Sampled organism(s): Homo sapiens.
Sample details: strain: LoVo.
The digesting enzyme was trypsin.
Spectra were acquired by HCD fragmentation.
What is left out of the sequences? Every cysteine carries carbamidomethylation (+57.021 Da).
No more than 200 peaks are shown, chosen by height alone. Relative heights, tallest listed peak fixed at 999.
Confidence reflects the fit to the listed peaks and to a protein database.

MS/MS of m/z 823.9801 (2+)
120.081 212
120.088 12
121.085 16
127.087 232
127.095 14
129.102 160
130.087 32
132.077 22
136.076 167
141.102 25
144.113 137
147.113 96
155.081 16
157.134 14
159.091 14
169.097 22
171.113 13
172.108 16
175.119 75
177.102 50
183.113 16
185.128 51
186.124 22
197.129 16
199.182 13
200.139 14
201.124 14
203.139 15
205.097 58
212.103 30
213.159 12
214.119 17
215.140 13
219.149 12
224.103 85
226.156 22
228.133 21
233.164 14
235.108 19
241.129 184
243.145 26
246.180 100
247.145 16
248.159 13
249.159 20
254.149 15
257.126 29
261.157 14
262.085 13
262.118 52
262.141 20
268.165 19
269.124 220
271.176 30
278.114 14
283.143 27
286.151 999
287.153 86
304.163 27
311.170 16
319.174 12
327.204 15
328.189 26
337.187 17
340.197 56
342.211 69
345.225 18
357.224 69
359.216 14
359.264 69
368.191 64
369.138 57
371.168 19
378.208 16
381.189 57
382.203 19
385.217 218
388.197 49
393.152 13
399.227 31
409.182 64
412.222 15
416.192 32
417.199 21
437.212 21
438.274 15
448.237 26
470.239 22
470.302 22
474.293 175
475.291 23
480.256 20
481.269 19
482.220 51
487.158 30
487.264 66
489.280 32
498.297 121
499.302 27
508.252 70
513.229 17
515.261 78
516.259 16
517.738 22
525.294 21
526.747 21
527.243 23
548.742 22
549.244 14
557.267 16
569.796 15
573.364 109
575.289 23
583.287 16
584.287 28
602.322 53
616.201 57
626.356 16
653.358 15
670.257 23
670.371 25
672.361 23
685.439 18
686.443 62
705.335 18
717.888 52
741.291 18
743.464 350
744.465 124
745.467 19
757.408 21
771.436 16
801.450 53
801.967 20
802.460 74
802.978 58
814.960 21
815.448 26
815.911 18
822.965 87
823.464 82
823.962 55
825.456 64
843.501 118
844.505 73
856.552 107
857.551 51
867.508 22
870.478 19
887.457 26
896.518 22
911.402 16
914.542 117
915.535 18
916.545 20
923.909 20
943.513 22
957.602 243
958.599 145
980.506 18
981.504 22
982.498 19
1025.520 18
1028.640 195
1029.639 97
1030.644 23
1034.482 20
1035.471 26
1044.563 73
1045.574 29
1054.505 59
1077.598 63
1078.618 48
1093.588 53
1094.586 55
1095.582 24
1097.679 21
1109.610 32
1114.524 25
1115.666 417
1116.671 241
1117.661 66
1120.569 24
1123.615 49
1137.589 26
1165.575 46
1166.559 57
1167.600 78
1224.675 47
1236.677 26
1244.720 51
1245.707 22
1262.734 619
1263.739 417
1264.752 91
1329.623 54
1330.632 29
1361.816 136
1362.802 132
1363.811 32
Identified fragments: 120.081 (imm F) | 121.085 (imm F isotope) | 129.102 (y1-H2O+) | 130.087 (y1-NH3+) | 147.113 (y1+) | 171.113 (internal LG) | 186.124 (internal GK) | 197.129 (internal TL-H2O) | 213.159 (internal LV) | 215.140 (internal TL) | 219.149 (internal VF-CO) | 235.108 (internal FS) | 246.180 (y2+) | 247.145 (internal VF) | 269.124 (b3-NH3+) | 286.151 (b3+) | 287.153 (b3+ isotope) | 328.189 (internal LVD) | 357.224 (a4+) | 359.264 (y3+) | 368.191 (b4-NH3+) | 385.217 (b4+) | 470.302 (y9-H2O++) | 474.293 (y4+) | 515.261 (b5-NH3+) | 573.364 (y5+) | 686.443 (y6+) | 743.464 (y7+) | 744.465 (y7+ isotope) | 745.467 (y7+ 2nd isotope) | 814.960 (parent-H2O++) | 815.448 (parent-NH3++) | 856.552 (y8+) | 857.551 (y8+ isotope) | 887.457 (b9-NH3+) | 943.513 (b10-H2O+) | 957.602 (y9+) | 958.599 (y9+ isotope) | 1028.640 (y10+) | 1029.639 (y10+ isotope) | 1030.644 (y10+ 2nd isotope) | 1115.666 (y11+) | 1116.671 (y11+ isotope) | 1244.720 (y12-H2O+) | 1245.707 (y12-NH3+) | 1262.734 (y12+) | 1263.739 (y12+ isotope) | 1264.752 (y12+ 2nd isotope) | 1361.816 (y13+)
Leading candidate: (+43.01)-GGKVFSATLGLVDIVK (85%); alternatively GGK(+43.01)VFSATLGLVDIVK (10%)
Modified residues: carbamylation on the N-terminus; Elemental formula: C75H127N19O22; Bonds covered: 13 of 15; Source protein: Poly [ADP-ribose] polymerase 1 (PARP1, P09874); Taxon: Homo sapiens; Measured neutral mass: 1645.946 Da; Order not fixed by the main ion series: G1-K3